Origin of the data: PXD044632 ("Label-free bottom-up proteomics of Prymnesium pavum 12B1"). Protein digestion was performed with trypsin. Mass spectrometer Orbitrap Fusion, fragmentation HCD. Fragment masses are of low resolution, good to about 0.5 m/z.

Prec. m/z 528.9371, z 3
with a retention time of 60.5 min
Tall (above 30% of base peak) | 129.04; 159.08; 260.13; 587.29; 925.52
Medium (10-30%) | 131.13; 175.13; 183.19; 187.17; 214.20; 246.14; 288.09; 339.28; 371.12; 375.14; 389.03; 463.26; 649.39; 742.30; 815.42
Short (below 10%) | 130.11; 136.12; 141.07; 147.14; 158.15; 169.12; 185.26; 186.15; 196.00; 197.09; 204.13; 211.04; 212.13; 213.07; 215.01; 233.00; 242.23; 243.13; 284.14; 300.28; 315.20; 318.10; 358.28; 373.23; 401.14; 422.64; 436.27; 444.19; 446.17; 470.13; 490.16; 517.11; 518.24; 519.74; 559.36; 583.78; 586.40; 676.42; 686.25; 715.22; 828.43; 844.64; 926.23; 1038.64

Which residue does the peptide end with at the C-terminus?
Arginine, i.e. R.

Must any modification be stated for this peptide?
No modification to report.

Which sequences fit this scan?
TGEMQIPLKPDEAR (99%)

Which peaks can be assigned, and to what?
a2: 131.13
b2-18: 141.07
y1-17: 158.15
b2: 159.08
y1: 175.13
y2: 246.14
a3: 260.13
b3: 288.09
y3: 375.14
b4-18: 401.14
y8^2+: 463.26
y4: 490.16
y9^2+: 519.74
y10^2+: 583.78
y5: 587.29
y11^2+: 649.39
y13^2+: 742.30
y7: 828.43
y8: 925.52
y9: 1038.64

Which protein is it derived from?
Myosin motor domain-containing protein (AB1Y20_021352, A0AB34JKD2), residues 396 to 409.